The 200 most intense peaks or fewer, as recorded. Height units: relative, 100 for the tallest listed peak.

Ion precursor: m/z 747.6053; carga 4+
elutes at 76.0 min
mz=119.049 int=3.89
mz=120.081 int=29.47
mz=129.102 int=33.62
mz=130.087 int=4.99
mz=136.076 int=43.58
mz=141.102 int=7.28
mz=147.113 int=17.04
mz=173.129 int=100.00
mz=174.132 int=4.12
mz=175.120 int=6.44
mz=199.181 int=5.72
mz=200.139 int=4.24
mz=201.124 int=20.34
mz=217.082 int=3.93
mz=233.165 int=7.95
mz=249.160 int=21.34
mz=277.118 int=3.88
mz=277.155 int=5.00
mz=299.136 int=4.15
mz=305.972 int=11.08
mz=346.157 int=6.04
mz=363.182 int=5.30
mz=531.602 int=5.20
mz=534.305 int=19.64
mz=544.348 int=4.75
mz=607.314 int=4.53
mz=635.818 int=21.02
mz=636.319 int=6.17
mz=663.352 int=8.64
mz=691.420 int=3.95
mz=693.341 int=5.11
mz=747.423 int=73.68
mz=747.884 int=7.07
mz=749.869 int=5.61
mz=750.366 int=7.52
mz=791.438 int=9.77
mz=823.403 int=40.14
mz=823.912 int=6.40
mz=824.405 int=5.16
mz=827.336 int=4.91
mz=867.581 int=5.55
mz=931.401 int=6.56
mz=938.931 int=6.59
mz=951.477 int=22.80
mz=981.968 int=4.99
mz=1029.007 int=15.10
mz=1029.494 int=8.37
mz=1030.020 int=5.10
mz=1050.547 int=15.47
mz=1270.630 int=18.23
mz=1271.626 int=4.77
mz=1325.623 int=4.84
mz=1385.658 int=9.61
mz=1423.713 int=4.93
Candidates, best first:
1. SIDEENKDPNSIFLDGYVC[Carbamidomethyl]KEPVYR | high
Precursor mass error: -3.3 ppm
Matched intensity: 61%
Protein: Single-stranded DNA-binding protein (ssb, Q17ZY1)
Position in protein: 99-123
Protein's organism: Clostridioides difficile
Neutral mass: 2986.392 Da
Order taken from the database: S1-I2, D3-D8, P9-I12, P22-V23
Assigned peaks:
F immonium 120.081
Y immonium 136.076
a2 173.129
a2 isotope 174.132
y1 175.120
b2 201.124
int PNS 299.136
y4 534.305
y9++ 607.314
y10++ 635.818
y10++ isotope 636.319
y5 663.352
y11++ 693.341
y12++ 749.869
y12++ isotope 750.366
y6 791.438
y13++ 823.403
y13++ isotope 823.912
b8 931.401
y7 951.477
y17++ 1029.007
y8 1050.547
y10 1270.630
y10 isotope 1271.626
b23++ 1325.623
y11 1385.658

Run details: Source organism: Clostridioides difficile 630. Sample conditions: strain: 630; material: spores; extract: total spore proteins, urea 8 M. Protease for the digest: trypsin. Spectra were acquired by HCD fragmentation; the instrument was Q Exactive HF.